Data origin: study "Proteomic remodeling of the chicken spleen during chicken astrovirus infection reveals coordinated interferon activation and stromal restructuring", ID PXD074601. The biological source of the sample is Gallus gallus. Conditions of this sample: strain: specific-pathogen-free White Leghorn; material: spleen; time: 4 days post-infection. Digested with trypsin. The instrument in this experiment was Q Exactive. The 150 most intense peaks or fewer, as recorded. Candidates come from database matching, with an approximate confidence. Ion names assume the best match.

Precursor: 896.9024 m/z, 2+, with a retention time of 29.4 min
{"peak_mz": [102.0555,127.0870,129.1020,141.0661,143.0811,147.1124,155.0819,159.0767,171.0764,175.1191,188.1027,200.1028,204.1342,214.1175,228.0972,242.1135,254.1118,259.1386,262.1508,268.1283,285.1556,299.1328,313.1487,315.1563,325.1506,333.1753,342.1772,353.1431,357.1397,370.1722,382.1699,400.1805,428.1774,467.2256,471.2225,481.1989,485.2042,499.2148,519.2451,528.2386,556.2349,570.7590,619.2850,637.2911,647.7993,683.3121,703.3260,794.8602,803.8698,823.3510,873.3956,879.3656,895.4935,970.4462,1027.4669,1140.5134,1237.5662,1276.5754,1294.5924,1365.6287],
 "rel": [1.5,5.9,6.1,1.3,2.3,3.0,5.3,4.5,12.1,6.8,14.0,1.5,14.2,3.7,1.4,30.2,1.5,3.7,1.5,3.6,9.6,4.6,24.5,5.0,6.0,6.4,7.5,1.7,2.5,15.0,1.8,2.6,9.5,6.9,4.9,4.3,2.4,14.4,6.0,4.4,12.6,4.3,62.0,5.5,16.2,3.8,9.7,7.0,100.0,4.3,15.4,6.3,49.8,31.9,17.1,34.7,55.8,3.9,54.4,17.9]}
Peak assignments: 147.11 [y1] | 204.13 [y2] | 333.18 [y3] | 519.25 [y5] | 703.33 [y7] | 873.40 [y9] | 970.45 [y10] | 1027.47 [y11] | 1140.51 [y12] | 570.76 [y12(2+)] | 1237.57 [y13] | 619.29 [y13(2+)] | 1294.59 [y14] | 647.80 [y14(2+)] | 1365.63 [y15] | 683.31 [y15(2+)] | 803.87 [y18(2+)] | 357.14 [b4] | 428.18 [b5] | 499.21 [b6] | 556.23 [b7] | 823.35 [b10] | 129.10 [y1-H2O] | 1276.58 [y14-H2O] | 794.86 [y18-H2O(2+)] | 481.20 [b6-H2O] | 159.08 [a2] | 400.18 [a5] | 471.22 [a6] | 528.24 [a7] | 127.09 [int GP-CO] | 143.08 [int AA] | 155.08 [int GP] | 171.08 [int P(+15.99)G] | 200.10 [int GAA] | 242.11 [int P(+15.99)GA] | 268.13 [int GPP(+15.99)] | 299.13 [int GPSG] | 313.15 [int P(+15.99)GAA] | 325.15 [int GPP(+15.99)G] | 370.17 [int P(+15.99)GAAG] | 467.23 [int P(+15.99)GAAGP] | 102.06 [Imm-E]
Rank 1: GEP(+15.99)GAAGPP(+15.99)GPP(+15.99)GPSGEEGK (confidence 0.75); alternatively other (confidence 0.25)
Precursor neutral mass: 1791.790 Da